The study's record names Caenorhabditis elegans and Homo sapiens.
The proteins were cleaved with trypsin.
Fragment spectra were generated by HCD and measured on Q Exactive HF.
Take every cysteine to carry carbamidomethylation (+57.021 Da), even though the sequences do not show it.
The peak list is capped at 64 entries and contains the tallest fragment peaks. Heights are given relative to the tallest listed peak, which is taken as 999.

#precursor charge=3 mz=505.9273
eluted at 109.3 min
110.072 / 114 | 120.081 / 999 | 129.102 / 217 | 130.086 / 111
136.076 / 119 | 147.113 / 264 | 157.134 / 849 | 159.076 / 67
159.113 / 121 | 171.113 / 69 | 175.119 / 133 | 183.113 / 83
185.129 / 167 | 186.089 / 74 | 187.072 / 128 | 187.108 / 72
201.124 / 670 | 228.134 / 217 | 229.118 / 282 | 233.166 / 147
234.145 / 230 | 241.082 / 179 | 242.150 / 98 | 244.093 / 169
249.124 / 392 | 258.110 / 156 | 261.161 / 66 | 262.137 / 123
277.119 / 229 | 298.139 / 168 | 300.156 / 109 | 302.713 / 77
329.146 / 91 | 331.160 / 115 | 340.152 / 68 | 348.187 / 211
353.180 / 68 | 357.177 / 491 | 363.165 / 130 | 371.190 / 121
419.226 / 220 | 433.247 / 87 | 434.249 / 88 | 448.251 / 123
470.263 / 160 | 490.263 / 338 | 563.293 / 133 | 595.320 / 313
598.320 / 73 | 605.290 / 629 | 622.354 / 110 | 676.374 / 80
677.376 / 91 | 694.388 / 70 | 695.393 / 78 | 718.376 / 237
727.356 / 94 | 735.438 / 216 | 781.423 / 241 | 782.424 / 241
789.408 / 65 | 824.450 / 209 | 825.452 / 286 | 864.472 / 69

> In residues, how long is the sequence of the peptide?
Its length is 14 residues.

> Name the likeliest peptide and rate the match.
INELQEALDAANSK [near certain]

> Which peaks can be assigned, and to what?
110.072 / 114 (n/a) | 120.081 / 999 (n/a) | 129.102 / 217 (y(1)-18) | 130.086 / 111 (y(1)-17)
136.076 / 119 (n/a) | 147.113 / 264 (y(1)) | 157.134 / 849 (n/a) | 159.076 / 67 (n/a)
159.113 / 121 (n/a) | 171.113 / 69 (n/a) | 175.119 / 133 (n/a) | 183.113 / 83 (n/a)
185.129 / 167 (n/a) | 186.089 / 74 (n/a) | 187.072 / 128 (n/a) | 187.108 / 72 (n/a)
201.124 / 670 (n/a) | 228.134 / 217 (b(2)) | 229.118 / 282 (n/a) | 233.166 / 147 (n/a)
234.145 / 230 (y(2)) | 241.082 / 179 (n/a) | 242.150 / 98 (n/a) | 244.093 / 169 (n/a)
249.124 / 392 (n/a) | 258.110 / 156 (internal-DAA) | 261.161 / 66 (n/a) | 262.137 / 123 (n/a)
277.119 / 229 (n/a) | 298.139 / 168 (n/a) | 300.156 / 109 (internal-ALD) | 302.713 / 77 (n/a)
329.146 / 91 (internal-QEA) | 331.160 / 115 (y(3)-17) | 340.152 / 68 (b(3)-17) | 348.187 / 211 (y(3))
353.180 / 68 (internal-ELQ-18) | 357.177 / 491 (b(3)) | 363.165 / 130 (n/a) | 371.190 / 121 (internal-ELQ)
419.226 / 220 (y(4)) | 433.247 / 87 (n/a) | 434.249 / 88 (n/a) | 448.251 / 123 (n/a)
470.263 / 160 (b(4)) | 490.263 / 338 (y(5)) | 563.293 / 133 (n/a) | 595.320 / 313 (n/a)
598.320 / 73 (b(5)) | 605.290 / 629 (y(6)) | 622.354 / 110 (n/a) | 676.374 / 80 (n/a)
677.376 / 91 (n/a) | 694.388 / 70 (n/a) | 695.393 / 78 (n/a) | 718.376 / 237 (y(7))
727.356 / 94 (b(6)) | 735.438 / 216 (n/a) | 781.423 / 241 (n/a) | 782.424 / 241 (n/a)
789.408 / 65 (y(8)) | 824.450 / 209 (n/a) | 825.452 / 286 (n/a) | 864.472 / 69 (n/a)

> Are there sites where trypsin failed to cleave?
None were missed.

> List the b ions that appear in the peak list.
b2, b3, b4, b5 and b6.